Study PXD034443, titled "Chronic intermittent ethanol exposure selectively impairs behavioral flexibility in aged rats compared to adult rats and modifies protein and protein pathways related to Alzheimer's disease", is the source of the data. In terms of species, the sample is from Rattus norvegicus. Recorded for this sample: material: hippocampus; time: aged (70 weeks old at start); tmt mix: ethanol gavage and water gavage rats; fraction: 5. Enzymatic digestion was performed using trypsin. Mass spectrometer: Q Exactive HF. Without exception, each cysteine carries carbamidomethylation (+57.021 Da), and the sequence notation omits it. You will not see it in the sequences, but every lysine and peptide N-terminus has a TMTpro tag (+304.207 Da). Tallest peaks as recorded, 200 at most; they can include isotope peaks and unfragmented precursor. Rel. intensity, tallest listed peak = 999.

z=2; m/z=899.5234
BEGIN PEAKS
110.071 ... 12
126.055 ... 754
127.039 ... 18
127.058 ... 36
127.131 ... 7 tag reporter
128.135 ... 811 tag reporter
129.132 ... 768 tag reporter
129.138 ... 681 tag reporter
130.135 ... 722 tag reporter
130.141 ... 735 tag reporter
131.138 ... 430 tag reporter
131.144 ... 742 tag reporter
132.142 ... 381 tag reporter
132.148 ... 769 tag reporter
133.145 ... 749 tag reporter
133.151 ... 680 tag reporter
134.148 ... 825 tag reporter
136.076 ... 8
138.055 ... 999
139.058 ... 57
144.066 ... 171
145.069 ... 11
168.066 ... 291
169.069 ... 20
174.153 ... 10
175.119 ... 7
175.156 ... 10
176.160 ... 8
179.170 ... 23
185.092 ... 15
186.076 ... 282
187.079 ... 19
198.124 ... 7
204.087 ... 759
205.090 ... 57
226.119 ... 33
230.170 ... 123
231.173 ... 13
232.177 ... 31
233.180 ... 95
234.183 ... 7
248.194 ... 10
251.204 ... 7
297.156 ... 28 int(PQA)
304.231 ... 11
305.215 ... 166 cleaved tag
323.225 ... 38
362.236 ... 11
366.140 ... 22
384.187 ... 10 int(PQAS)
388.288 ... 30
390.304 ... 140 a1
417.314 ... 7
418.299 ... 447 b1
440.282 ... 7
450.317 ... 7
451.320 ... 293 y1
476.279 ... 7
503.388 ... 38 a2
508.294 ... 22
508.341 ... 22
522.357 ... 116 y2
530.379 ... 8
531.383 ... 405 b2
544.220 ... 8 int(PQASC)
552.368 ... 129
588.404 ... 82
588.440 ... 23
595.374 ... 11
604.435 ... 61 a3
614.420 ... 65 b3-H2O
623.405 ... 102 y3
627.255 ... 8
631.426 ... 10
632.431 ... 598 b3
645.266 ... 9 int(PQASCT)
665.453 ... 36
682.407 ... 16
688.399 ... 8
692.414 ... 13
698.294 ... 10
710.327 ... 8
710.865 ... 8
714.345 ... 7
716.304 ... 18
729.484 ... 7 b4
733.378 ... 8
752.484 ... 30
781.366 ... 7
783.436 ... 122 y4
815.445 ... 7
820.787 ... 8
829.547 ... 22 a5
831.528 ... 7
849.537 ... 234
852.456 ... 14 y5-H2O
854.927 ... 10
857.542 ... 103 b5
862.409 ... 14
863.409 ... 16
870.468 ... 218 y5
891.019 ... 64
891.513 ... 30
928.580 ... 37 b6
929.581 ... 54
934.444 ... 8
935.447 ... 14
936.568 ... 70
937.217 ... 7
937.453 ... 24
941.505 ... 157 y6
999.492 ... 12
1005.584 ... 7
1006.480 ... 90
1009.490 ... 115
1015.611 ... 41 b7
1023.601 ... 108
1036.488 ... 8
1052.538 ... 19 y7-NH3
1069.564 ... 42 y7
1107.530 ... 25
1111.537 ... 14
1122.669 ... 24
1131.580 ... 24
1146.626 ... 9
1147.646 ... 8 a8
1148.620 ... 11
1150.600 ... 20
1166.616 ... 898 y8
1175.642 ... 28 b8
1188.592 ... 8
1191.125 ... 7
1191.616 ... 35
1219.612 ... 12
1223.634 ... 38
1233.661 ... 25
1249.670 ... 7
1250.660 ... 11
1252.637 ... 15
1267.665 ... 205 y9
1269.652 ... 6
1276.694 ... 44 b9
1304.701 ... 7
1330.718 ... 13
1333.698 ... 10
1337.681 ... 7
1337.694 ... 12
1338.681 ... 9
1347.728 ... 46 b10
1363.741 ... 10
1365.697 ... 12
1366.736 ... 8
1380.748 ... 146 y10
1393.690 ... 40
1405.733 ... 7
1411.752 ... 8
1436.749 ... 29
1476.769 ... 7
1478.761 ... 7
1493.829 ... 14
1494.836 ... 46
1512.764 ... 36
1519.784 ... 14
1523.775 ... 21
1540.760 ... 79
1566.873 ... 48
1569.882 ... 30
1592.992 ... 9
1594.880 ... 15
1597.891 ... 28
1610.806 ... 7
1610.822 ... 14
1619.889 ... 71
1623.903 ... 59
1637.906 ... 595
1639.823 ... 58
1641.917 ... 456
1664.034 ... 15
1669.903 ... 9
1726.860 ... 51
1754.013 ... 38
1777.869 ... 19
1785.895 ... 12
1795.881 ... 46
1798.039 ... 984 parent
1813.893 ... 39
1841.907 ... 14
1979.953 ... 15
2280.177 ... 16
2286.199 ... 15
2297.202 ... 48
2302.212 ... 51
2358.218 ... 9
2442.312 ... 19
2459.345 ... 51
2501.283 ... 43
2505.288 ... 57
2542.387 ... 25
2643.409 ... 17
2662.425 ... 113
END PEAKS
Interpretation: LLTPQASCTAK (99%)
Mods: only the fixed ones | Calculated mass: 1797.0316 Da | Precursor error: +0.4 ppm | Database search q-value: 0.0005 | Protein match: Rap1 GTPase-GDP dissociation stimulator 1 (Rap1gds1, A0A0G2K1D2) | Taxon: Rattus norvegicus | Measured neutral mass: 1797.032 Da | Specificity: one end was not made by the enzyme | Order not shown by the fragments: none